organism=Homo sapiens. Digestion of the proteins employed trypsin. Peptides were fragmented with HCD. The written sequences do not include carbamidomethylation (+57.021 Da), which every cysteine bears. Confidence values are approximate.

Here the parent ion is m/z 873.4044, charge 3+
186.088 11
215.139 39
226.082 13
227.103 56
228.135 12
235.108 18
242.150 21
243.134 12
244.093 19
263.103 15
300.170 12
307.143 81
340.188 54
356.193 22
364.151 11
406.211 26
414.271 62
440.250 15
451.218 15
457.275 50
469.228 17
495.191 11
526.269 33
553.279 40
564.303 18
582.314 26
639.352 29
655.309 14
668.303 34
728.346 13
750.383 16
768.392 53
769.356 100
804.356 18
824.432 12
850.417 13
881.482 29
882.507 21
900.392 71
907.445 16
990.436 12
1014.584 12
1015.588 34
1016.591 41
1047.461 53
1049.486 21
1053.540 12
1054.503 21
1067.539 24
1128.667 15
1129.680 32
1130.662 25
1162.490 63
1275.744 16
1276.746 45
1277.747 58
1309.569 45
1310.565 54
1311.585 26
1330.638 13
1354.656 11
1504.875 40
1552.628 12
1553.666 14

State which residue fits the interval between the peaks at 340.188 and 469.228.
Subtraction gives 129.040, which matches the residue mass of glutamate (E) (129.043).

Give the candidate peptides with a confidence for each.
ELPELWLGQNEFDFMTDFVCK (prob. 99%)

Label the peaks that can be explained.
[(307.14, "y2+"), (406.21, "y3+"), (553.28, "y4+"), (668.30, "y5+"), (769.36, "y6+"), (900.39, "y7+"), (1047.46, "y8+"), (1162.49, "y9+"), (1309.57, "y10+"), (1552.63, "y12+"), (243.13, "b2+"), (340.19, "b3+"), (469.23, "b4+"), (582.31, "b5+"), (768.39, "b6+"), (881.48, "b7+"), (451.22, "b4-H2O+"), (564.30, "b5-H2O+"), (750.38, "b6-H2O+"), (215.14, "a2+"), (186.09, "int. GQ"), (226.08, "int. NE-H2O"), (227.10, "int. PE"), (235.11, "int. FD-CO"), (244.09, "int. NE"), (263.10, "int. FD"), (300.17, "int. LW"), (364.15, "int. TDF"), (495.19, "int. DFMT"), (526.27, "int. PELW"), (639.35, "int. PELWL"), (1310.57, "y10+ isotope")]

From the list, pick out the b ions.
b2, b3, b4, b5, b6 and b7.

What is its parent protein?
Cbp/p300-interacting transactivator 2 (CITED2, Q99967), residues 242 to 262.

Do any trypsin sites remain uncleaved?
The peptide contains none.

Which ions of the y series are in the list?
y2, y3, y4, y5, y6, y7, y8, y9, y10 and y12.